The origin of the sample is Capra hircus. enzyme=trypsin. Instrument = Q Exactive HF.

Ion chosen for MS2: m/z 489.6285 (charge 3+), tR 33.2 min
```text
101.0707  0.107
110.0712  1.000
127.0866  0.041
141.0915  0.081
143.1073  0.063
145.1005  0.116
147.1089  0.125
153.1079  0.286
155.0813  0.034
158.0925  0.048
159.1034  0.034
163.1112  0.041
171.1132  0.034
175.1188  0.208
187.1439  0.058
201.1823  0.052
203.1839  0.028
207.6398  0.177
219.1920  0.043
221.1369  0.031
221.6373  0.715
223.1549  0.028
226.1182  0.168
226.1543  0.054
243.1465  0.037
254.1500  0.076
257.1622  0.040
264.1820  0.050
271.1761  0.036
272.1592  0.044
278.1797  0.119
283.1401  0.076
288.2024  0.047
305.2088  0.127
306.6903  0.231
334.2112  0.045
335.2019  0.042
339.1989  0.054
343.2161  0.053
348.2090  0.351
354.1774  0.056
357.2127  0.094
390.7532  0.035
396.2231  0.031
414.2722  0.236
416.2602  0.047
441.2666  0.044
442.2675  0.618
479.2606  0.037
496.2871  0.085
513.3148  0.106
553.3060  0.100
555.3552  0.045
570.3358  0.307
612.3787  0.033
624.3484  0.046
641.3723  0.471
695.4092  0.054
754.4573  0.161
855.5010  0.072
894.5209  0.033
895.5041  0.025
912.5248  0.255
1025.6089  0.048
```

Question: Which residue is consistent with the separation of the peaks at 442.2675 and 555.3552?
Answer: The gap equals 113.0877 and corresponds to leucine or isoleucine (L/I), which has a residue mass of 113.0841.

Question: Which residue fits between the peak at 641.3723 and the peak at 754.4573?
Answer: Difference 113.0850, in line with leucine or isoleucine (L/I) (residue mass 113.0841).

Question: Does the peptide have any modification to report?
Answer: Yes, it carries an iTRAQ 8-plex tag on the N-terminus.

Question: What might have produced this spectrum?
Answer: [iTRAQ8plex]-HLGTLAGPQIR
Match probability: 99%

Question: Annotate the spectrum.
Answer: 101.0707 [imm. Q] | 110.0712 [imm. H] | 127.0866 [internal GP-CO] | 155.0813 [internal GP] | 158.0925 [y1-NH3] | 171.1132 [internal LG] | 175.1188 [y1] | 221.6373 [b1++] | 226.1182 [internal PQ] | 254.1500 [internal LGT-H2O] | 257.1622 [y4++] | 271.1761 [y2-NH3] | 272.1592 [internal LGT] | 278.1797 [b2++] | 283.1401 [internal GPQ] | 288.2024 [y2] | 306.6903 [b3++] | 348.2090 [b4-H2O++] | 354.1774 [internal AGPQ] | 357.2127 [b4++] | 396.2231 [internal GPQI] | 414.2722 [a1] | 416.2602 [y3] | 442.2675 [b1] | 496.2871 [y4-NH3] | 513.3148 [y4] | 553.3060 [y5-NH3] | 555.3552 [b2] | 570.3358 [y5] | 612.3787 [b3] | 624.3484 [y6-NH3] | 641.3723 [y6] | 695.4092 [b4-H2O] | 754.4573 [y7] | 855.5010 [y8] | 894.5209 [y9-H2O] | 895.5041 [y9-NH3] | 912.5248 [y9] | 1025.6089 [y10]

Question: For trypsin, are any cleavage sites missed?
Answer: No missed sites.